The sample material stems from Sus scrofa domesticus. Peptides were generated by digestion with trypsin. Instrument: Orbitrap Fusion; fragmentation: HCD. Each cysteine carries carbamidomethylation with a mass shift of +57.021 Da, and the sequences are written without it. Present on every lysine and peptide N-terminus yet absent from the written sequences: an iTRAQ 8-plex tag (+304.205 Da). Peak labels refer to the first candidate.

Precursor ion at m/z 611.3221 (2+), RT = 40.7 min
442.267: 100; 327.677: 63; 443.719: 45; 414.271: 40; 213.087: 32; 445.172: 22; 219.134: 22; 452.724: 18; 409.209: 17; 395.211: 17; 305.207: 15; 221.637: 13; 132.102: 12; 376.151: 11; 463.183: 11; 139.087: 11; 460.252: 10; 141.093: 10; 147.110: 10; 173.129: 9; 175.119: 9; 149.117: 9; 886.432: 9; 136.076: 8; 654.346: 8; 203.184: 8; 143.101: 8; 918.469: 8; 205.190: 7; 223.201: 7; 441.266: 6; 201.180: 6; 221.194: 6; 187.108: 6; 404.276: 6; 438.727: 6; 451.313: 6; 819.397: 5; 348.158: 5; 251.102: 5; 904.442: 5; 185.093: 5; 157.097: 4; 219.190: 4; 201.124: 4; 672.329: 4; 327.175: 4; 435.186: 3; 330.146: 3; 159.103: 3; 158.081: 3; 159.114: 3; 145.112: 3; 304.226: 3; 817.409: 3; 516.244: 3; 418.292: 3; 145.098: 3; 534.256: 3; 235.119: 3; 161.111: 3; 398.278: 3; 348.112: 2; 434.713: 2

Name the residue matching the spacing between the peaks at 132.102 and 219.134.
The gap comes to 87.032. The residue that fits is serine (S), residue mass 87.032.

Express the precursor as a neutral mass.
1220.630 Da, where the mass equals 2 times (m/z − 1.00728).

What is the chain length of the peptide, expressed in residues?
The peptide has 8 residues.

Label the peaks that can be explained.
132.102 [y1+] | 219.134 [y2+] | 442.267 [b1+] | 654.346 [b3+] | 817.409 [b4+] | 409.209 [b4++] | 904.442 [b5+] | 452.724 [b5++] | 201.124 [y2-H2O+] | 886.432 [b5-H2O+] | 443.719 [b5-H2O++] | 414.271 [a1+] | 159.114 [int SV-CO] | 185.093 [int PD-CO] | 187.108 [int SV] | 213.087 [int PD] | 251.102 [int YS] | 376.151 [int PDY] | 463.183 [int PDYS] | 136.076 [imm. Y]

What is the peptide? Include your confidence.
HPDYSVSL
Probability: 0.98

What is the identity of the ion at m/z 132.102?
m/z 132.102: y1+, the last residue (L), charge 1+.

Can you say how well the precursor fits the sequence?
Using the theoretical m/z of 611.3245, one obtains an error of -3.9 ppm.